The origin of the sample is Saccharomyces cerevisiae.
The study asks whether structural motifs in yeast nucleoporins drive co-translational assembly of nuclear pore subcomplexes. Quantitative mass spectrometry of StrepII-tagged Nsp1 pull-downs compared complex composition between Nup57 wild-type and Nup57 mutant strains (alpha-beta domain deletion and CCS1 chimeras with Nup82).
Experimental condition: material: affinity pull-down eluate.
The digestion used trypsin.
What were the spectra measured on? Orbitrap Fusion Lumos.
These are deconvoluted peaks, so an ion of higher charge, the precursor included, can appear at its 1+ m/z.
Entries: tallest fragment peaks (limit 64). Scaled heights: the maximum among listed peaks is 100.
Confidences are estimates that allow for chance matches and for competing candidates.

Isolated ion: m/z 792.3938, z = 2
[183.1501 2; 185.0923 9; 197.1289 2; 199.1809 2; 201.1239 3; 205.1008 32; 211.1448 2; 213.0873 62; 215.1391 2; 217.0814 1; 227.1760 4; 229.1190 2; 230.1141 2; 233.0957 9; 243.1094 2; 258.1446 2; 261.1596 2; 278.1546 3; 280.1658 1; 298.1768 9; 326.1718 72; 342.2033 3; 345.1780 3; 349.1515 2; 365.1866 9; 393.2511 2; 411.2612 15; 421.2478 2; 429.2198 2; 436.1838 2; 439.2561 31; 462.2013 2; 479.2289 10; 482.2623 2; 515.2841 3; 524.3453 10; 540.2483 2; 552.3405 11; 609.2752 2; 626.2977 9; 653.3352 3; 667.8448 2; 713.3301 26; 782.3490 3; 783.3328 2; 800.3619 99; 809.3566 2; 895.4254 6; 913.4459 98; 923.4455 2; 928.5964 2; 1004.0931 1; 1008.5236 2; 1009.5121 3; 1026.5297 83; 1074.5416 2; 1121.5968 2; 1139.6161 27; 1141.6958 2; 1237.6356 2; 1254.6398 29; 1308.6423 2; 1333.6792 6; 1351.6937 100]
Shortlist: {"TMPDILLSSFNSMK": "almost certain, 99%"}
Modifications: none; Calculated monoisotopic mass: 1582.7735 Da; Precursor mass error: -0.3 ppm; Matched intensity: 90%; Protein: Protein SST2 (SST2, P11972)
Explained peaks:
[183.1501 2 = unassigned; 185.0923 9 = PD-CO internal; 197.1289 2 = unassigned; 199.1809 2 = IL-CO internal; 201.1239 3 = LS internal; 205.1008 32 = a2; 211.1448 2 = unassigned; 213.0873 62 = PD internal; 215.1391 2 = unassigned; 217.0814 1 = unassigned; 227.1760 4 = IL internal; 229.1190 2 = DI internal; 230.1141 2 = unassigned; 233.0957 9 = b2; 243.1094 2 = unassigned; 258.1446 2 = unassigned; 261.1596 2 = unassigned; 278.1546 3 = y2; 280.1658 1 = unassigned; 298.1768 9 = unassigned; 326.1718 72 = PDI internal; 342.2033 3 = DIL internal; 345.1780 3 = unassigned; 349.1515 2 = SFN internal; 365.1866 9 = y3; 393.2511 2 = unassigned; 411.2612 15 = unassigned; 421.2478 2 = unassigned; 429.2198 2 = unassigned; 436.1838 2 = SSFN internal; 439.2561 31 = PDIL internal; 462.2013 2 = y4-NH3; 479.2289 10 = y4; 482.2623 2 = unassigned; 515.2841 3 = unassigned; 524.3453 10 = unassigned; 540.2483 2 = b5-H2O; 552.3405 11 = PDILL internal; 609.2752 2 = y5-NH3; 626.2977 9 = y5; 653.3352 3 = b6-H2O; 667.8448 2 = unassigned; 713.3301 26 = y6; 782.3490 3 = y7-H2O; 783.3328 2 = y7-NH3; 800.3619 99 = y7; 809.3566 2 = unassigned; 895.4254 6 = unassigned; 913.4459 98 = y8; 923.4455 2 = unassigned; 928.5964 2 = unassigned; 1004.0931 1 = unassigned; 1008.5236 2 = y9-H2O; 1009.5121 3 = y9-NH3; 1026.5297 83 = y9; 1074.5416 2 = unassigned; 1121.5968 2 = y10-H2O; 1139.6161 27 = y10; 1141.6958 2 = unassigned; 1237.6356 2 = unassigned; 1254.6398 29 = y11; 1308.6423 2 = unassigned; 1333.6792 6 = y12-H2O; 1351.6937 100 = y12]